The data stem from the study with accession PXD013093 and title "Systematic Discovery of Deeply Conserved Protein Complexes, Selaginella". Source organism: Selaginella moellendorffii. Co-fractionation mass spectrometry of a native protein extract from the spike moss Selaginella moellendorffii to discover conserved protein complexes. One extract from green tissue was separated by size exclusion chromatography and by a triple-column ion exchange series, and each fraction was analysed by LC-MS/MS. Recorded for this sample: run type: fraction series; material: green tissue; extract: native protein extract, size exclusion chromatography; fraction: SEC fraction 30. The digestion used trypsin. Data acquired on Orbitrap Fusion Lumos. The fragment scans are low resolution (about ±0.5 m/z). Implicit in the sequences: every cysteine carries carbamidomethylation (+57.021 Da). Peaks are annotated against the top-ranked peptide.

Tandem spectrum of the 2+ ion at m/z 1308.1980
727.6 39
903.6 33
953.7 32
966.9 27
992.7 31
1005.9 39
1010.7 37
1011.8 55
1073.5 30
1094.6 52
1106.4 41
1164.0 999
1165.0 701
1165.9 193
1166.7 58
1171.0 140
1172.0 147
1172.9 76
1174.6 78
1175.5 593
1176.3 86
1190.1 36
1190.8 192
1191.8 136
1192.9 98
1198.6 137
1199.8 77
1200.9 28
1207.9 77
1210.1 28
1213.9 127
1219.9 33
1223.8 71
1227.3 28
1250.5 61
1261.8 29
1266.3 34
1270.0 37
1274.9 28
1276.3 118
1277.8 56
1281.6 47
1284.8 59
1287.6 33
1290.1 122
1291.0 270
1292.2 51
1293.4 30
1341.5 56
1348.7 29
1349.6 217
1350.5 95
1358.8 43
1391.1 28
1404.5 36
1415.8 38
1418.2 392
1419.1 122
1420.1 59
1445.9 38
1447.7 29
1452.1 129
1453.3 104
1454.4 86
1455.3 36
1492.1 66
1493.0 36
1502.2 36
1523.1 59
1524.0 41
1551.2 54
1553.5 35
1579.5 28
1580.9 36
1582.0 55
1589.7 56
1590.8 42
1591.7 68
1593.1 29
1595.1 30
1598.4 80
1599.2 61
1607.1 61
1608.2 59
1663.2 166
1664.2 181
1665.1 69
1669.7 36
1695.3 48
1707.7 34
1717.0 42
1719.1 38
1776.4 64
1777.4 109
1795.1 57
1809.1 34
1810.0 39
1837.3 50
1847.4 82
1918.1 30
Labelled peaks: 966.9 = y8 | 1207.9 = y10 | 1418.2 = y12 | 1663.2 = y15 | 1847.4 = y17 | 953.7 = b12 | 1010.7 = b13 | 1198.6 = b15 | 1190.8 = y10-NH3 | 992.7 = b13-H2O | 1277.8 = b16-H2O | 1719.1 = b20-H2O | 1191.8 = y10-NH3 M+1 | 1199.8 = b15 M+1 | 1419.1 = y12 M+1 | 1664.2 = y15 M+1
Candidates, best first:
* AVGGGGLDAAALGGMPLLQSTVYEVLR (high)
Modified residues: none | Formula: C115H191N31O36S | Intensity explained: 20% | Cleavages seen: 6 of 26 | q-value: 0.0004 | Protein match: etheroleic acid synthase (CYP74K3, D8S631) | Position in protein: 306-332 | Taxon: Selaginella moellendorffii | Precursor neutral mass: 2614.381 Da